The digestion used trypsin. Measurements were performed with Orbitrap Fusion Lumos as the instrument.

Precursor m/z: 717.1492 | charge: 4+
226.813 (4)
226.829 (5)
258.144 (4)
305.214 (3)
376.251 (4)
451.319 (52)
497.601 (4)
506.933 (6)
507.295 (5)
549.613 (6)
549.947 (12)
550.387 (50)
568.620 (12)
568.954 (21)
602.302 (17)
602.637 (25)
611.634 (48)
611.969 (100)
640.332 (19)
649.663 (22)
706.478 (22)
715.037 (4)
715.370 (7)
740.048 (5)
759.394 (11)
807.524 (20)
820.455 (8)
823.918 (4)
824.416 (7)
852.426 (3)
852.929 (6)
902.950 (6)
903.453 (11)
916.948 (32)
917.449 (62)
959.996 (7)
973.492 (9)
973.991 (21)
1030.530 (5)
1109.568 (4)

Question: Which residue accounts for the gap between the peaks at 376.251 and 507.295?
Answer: Measured gap 131.044 versus residue mass 131.040: a match to methionine (M).

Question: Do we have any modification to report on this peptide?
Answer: Yes. Modification list: a TMTpro tag on the N-terminus and a TMTpro tag on K20.

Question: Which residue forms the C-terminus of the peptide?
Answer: Lysine, symbol K.

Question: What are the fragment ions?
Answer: 451.319: y1+ +K(tmtpro), 550.387: y2+ +V, 706.478: y4+ +GV, 807.524: y5+ +T, 376.251: b1+ +(tmtpro)-A, 507.295: b2+ +M, 820.455: b5+ +VVD, 759.394: b10++, 823.918: b11++ +E, 549.613: b11+++, 852.426: b12++ +G, 568.620: b12+++, 916.948: b13++ +E, 611.634: b13+++, 973.492: b14++ +I, 258.144: int(TGV), 305.214: tag ion, 549.947: b11+++ iso1, 568.954: b12+++ iso1, 611.969: b13+++ iso1, 824.416: b11++ iso1, 852.929: b12++ iso1, 917.449: b13++ iso1

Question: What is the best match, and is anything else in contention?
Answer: (tmtpro)-AMVVDQFREHEGEIITGVVK(tmtpro), probability 99%

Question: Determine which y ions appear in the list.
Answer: y1, y2, y4 and y5.

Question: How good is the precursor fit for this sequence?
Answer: The theoretical m/z is 717.1502, which gives an error of -1.3 ppm.

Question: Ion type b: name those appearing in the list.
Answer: b1, b2, b5, b10, b11, b12, b13 and b14.